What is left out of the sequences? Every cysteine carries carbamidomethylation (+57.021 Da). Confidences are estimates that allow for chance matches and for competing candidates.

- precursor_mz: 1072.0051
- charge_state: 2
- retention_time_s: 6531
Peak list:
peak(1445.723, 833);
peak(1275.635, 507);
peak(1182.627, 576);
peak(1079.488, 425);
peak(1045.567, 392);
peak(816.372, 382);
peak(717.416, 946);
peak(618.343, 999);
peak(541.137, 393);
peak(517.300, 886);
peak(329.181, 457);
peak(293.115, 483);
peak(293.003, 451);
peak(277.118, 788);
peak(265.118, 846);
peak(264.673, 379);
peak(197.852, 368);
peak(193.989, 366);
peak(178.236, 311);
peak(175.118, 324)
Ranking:
* EYFEEGLDDQSIVTGLEAK: high, 90%
Modified residues: none
Elemental formula: C94H143N21O36
Calculated mass: 2142.0005 Da
Mass error: -2.2 ppm
Backbone bonds with an ion: 6 of 18
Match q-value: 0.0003
Organism: Homo sapiens
Precursor neutral mass: 2141.996 Da
Stretches of unproven order: E1-Y2, F3-E5, G6-L7, D8-I12, G15-K19
Annotated peaks: {"y6": 618.343, "y7": 717.416, "y5": 517.300, "a2": 265.118, "y14": 1445.723, "int(FE)": 277.118, "y12": 1275.635, "b2": 293.115, "y3-H2O": 329.181}

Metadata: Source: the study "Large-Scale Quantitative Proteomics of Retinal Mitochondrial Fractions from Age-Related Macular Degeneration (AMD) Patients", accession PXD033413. Sample organism: Homo sapiens. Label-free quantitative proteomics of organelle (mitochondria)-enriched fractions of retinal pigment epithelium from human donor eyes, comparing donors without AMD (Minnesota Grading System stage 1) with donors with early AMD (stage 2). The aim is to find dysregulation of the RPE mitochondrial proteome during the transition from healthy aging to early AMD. Sample details: material: retinal pigment epithelium, organelle-enriched fraction; clinical group: no AMD (Minnesota Grading System stage 1). The digesting enzyme was trypsin. The peptides were measured on Orbitrap Fusion Lumos.